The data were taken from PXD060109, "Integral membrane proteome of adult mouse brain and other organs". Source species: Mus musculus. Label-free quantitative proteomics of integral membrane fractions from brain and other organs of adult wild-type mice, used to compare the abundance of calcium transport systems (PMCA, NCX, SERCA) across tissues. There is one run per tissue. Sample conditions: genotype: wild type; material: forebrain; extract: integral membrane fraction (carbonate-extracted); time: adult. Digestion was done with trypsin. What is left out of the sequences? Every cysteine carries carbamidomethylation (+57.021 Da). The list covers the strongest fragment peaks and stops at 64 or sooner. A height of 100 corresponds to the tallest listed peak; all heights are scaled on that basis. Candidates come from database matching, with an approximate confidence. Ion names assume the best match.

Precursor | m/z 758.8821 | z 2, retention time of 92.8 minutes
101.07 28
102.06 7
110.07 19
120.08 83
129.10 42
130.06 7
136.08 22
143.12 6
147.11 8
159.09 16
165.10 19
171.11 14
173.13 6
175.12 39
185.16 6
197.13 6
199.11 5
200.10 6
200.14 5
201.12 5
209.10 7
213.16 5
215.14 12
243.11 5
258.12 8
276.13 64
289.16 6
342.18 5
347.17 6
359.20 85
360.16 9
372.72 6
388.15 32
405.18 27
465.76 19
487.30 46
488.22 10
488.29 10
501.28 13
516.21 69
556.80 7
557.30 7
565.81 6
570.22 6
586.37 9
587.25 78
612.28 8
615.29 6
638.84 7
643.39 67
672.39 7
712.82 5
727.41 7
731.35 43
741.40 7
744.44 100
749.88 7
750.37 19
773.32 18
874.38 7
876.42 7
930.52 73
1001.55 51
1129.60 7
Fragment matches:
y1 175.12
y3 359.20
y4 487.30
y5 586.37
y6 643.39
y7 744.44
y7++ 372.72
y8 930.52
y8++ 465.76
y9 1001.55
y9++ 501.28
y10 1129.60
y11++ 638.84
b3 388.15
b4 516.21
b5 587.25
b6 773.32
y3-NH3 342.18
y7-NH3 727.41
b5-NH3 570.22
a3 360.16
a4 488.22
precursor-H2O++ 749.88
precursor-NH3++ 750.37
QA internal 200.10
AW internal 258.12
FQ internal 276.13
FQA internal 347.17
EFQ internal 405.18
immonium Q 101.07
immonium E 102.06
immonium F 120.08
immonium W 159.09
Leading candidate: (-17.03)-QEFQAWTGVKPSR
Match confidence: confident, 99%
Other contenders: n/a
Modifications: cyclisation to pyroglutamate on the N-terminus | Elemental formula: C69H101N19O20 | Calculated mass: 1515.7470 Da | Explained intensity: 76% | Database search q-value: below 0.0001 | Protein's organism: Mus musculus | Measured neutral mass: 1515.750 Da | Stretches of unproven order: Q1-E2, P11-S12